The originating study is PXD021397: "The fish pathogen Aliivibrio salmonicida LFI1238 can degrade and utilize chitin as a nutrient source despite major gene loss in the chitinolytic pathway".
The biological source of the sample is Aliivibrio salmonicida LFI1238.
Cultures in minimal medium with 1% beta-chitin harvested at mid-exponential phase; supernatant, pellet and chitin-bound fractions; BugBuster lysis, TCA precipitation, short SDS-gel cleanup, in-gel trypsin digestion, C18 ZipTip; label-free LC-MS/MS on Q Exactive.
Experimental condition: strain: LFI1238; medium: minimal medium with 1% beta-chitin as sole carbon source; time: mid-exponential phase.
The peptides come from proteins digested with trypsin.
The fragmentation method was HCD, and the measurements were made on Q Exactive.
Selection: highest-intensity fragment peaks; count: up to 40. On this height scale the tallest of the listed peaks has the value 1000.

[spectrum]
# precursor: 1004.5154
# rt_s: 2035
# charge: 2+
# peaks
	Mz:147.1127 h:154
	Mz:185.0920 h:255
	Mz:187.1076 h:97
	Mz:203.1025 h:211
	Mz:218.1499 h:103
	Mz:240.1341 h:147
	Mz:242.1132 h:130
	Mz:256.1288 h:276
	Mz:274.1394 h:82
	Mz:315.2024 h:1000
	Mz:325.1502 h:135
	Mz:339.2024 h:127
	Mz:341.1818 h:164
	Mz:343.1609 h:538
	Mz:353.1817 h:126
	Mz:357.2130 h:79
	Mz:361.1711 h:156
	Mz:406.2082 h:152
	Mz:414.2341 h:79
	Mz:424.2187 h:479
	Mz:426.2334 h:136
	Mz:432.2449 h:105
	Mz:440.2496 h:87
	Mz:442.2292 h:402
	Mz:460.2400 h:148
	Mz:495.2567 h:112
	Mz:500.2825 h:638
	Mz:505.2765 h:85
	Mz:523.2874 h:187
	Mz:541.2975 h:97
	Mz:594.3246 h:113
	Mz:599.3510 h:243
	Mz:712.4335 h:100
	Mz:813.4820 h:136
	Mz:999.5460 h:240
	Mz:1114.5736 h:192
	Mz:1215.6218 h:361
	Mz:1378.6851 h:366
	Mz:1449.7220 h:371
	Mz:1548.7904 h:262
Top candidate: TTASVVAYTDGETLVGQPAK (0.99)
Calculated monoisotopic mass: 2007.0161 Da | Share of listed intensity explained: 76% | Bonds covered: 16 of 19 | Protein: Chaperone protein DnaK (dnaK, B6EKA1) | Measured neutral mass: 2007.016 Da
Ions assigned: y1 +K = 147.1127, y2 +A = 218.1499, y3 +P = 315.2024, y5 +GQ = 500.2825, y6 +V = 599.3510, y7 +L = 712.4335, y8 +T = 813.4820, y10 +GE = 999.5460, y11 +D = 1114.5736, y12 +T = 1215.6218, y13 +Y = 1378.6851, y14 +A = 1449.7220, y15 +V = 1548.7904, b2 +TT = 203.1025, b3 +A = 274.1394, b4 +S = 361.1711, b5 +V = 460.2400, y4-NH3 = 426.2334, b2-H2O = 185.0920, b3-H2O = 256.1288, b4-H2O = 343.1609, b5-H2O = 442.2292, b6-H2O = 541.2975, a5 = 432.2449, int. SV = 187.1076, int. ASVV = 357.2130